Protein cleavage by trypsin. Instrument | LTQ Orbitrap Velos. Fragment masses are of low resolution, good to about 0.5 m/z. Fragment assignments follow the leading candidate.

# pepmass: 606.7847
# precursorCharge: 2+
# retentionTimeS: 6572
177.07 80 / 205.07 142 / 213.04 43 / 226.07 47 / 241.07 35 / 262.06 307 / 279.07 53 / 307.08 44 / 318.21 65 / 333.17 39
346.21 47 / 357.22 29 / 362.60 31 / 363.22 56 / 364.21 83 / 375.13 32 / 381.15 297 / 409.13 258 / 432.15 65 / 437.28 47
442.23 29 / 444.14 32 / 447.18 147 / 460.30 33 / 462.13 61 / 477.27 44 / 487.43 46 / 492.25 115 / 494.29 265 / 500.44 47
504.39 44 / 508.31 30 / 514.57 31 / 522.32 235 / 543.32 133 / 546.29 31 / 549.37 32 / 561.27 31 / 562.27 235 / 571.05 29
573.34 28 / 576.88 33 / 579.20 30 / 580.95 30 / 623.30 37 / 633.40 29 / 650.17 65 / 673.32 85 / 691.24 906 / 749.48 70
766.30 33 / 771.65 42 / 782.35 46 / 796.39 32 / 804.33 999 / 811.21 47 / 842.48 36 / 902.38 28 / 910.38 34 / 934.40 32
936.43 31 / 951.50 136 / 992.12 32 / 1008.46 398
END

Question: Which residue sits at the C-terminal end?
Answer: Residue: lysine (K).

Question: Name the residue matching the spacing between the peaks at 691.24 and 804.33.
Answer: Gap: 113.09 | Match: leucine or isoleucine (L/I) | Residue mass: 113.08

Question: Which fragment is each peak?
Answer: 177.07 a2 | 205.07 b2 | 262.06 y2 or b3 | 333.17 y3 | 381.15 a4 | 409.13 b4 | 447.18 y4 | 494.29 a5 | 522.32 b5 | 562.27 y5 | 623.30 a6 | 673.32 y6-H2O | 691.24 y6 | 766.30 b7 | 804.33 y7 | 951.50 y8 | 1008.46 y9

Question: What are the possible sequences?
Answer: GFGFIEDNADK (99%)

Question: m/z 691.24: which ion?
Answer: m/z 691.24 represents y6, namely the last 6 residues (EDNADK), charge 1+.

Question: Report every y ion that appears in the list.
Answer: y3, y4, y5, y6, y7, y8 and y9.

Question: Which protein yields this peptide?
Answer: RNA binding protein rbp16, putative (LDBPK_280900, A0A3S7X1B7), residues 30 to 40 (not unique: other genes encoding it, 1).